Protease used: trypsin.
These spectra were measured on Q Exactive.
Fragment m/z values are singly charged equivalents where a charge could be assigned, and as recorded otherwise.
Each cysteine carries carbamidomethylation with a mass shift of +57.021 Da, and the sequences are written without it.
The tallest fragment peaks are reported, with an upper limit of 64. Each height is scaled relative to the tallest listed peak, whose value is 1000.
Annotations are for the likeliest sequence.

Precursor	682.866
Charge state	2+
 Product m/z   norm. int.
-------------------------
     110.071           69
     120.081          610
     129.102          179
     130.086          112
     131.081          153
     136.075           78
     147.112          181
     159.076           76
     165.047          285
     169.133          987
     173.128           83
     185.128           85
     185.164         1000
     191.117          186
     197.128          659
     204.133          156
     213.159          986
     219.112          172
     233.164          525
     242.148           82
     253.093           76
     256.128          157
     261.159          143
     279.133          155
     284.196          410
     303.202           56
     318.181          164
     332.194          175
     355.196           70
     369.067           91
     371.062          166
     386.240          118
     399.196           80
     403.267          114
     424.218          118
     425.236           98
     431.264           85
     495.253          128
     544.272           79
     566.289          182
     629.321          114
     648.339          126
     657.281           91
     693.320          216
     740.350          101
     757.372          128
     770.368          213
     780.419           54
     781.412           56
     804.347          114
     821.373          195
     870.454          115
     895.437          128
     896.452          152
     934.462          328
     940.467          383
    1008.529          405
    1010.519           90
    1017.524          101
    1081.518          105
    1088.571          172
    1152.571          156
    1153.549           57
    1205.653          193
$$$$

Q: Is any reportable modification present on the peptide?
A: Yes, this peptide carries oxidation on M9.

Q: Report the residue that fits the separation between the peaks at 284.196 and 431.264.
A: The difference is 147.068, which corresponds to phenylalanine (F), residue mass 147.068.

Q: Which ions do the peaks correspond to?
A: y1 +K = 147.112 | y3 +GV = 303.202 | y6 +NEM[Oxidation] = 693.320 | y7 +Q = 821.373 | y8 +L = 934.462 | y10 +AF = 1152.571 | b2 +VL = 213.159 | b3 +A = 284.196 | b4 +F = 431.264 | y1-H2O = 129.102 | y1-NH3 = 130.086 | y4-CH4SO = 386.240 | y6-CH4SO = 629.321 | y7-NH3 = 804.347 | y10-CH4SO = 1088.571 | a2 = 185.164 | a4 = 403.267 | int LAF = 332.194 | Imm-F = 120.081

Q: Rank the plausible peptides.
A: VLAFLQNEM[Oxidation]GVK [almost certain, 99%]